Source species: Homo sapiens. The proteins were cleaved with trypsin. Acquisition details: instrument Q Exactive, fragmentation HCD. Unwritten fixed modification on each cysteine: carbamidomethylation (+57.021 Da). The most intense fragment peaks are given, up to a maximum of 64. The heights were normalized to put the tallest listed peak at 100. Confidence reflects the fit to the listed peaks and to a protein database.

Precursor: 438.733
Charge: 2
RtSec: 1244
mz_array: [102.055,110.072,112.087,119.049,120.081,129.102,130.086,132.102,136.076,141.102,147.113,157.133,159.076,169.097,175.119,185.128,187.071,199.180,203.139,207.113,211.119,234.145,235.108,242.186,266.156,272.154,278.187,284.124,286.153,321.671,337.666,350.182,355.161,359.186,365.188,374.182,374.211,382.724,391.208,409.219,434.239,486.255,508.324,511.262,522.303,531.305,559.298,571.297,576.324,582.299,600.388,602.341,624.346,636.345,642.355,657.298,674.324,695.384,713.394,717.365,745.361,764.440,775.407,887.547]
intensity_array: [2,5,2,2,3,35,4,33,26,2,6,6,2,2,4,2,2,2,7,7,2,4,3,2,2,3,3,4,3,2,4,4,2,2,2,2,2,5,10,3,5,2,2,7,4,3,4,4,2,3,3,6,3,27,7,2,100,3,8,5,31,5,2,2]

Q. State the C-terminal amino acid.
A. Leucine or isoleucine, written L/I.

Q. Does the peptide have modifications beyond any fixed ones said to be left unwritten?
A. Nope.

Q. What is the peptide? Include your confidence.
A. YARPADAL [firm, 99%]

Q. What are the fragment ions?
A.
| m/z | ion |
|---|---|
| 112.087 | immonium R-NH3 |
| 132.102 | y1 |
| 136.076 | immonium Y |
| 141.102 | PA-CO internal |
| 159.076 | AD-CO internal |
| 169.097 | PA internal |
| 185.128 | y2-H2O |
| 187.071 | AD internal |
| 203.139 | y2 |
| 207.113 | a2 |
| 235.108 | b2 |
| 284.124 | PAD internal |
| 337.666 | b6^2 |
| 355.161 | PADA internal |
| 374.182 | b3-NH3 |
| 391.208 | b3 |
| 486.255 | y5 |
| 531.305 | a5 |
| 559.298 | b5 |
| 624.346 | y6-H2O |
| 642.355 | y6 |
| 657.298 | b6-NH3 |
| 674.324 | b6 |
| 695.384 | y7-H2O |
| 713.394 | y7 |
| 717.365 | a7 |
| 745.361 | b7 |

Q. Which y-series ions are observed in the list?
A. y1, y2, y5, y6 and y7.